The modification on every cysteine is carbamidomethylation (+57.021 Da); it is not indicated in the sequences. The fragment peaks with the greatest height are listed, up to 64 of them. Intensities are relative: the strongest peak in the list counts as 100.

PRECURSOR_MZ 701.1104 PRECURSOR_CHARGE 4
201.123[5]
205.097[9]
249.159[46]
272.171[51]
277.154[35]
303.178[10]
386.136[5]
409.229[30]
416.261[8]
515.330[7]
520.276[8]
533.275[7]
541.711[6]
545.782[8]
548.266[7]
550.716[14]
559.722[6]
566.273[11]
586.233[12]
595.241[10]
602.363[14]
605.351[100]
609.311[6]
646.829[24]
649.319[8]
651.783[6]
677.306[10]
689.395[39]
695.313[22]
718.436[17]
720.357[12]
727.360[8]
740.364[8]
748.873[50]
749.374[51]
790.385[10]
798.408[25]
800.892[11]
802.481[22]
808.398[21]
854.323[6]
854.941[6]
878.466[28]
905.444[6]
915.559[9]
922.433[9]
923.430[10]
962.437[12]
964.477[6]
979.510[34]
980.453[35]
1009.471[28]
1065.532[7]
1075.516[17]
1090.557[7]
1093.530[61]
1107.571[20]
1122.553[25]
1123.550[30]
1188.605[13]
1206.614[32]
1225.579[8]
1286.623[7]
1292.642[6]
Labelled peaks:
205.097: internal-GF
272.171: y2
303.178: y5++
409.229: y3
548.266: b4-H2O
566.273: b4
605.351: y5
609.311: y10-H2O++
646.829: y11++
677.306: b5-H2O
695.313: b5
718.436: y6
720.357: y12++
740.364: y13-NH3++
748.873: y13++
749.374: y13++ iso1
790.385: b6-H2O
798.408: y14++
808.398: b6
878.466: y7
923.430: b7
962.437: b8-H2O
979.510: y8
980.453: b8
1065.532: a9
1075.516: b9-H2O
1093.530: b9
1107.571: y9
1188.605: b10-H2O
1206.614: b10
1292.642: y11
Top candidate: ELWHEIN(deam)GLLVGFGQQTCLPVHPR
P(correct): 99%
Modified residues: deamidation on N7
Monoisotopic mass: 2800.4119 Da
Mass error: +0.2 ppm
Share of listed intensity explained: 63%
Observed mass: 2800.412 Da
Stretches of unproven order: E1-H4, G14-Q15, P20-V21, P23-R24
Probably mixed in: EQDHASDAYTALLSSVLQR (3+, m/z 702.02): y3 416.261, y4 515.330, y5 602.363, y6 689.395, y7 802.481, b8 854.323, y8 915.559

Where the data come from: Source organism: Homo sapiens. Recorded for this sample: strain: LoVo. Digestion was done with trypsin. The peptide ions were fragmented by HCD.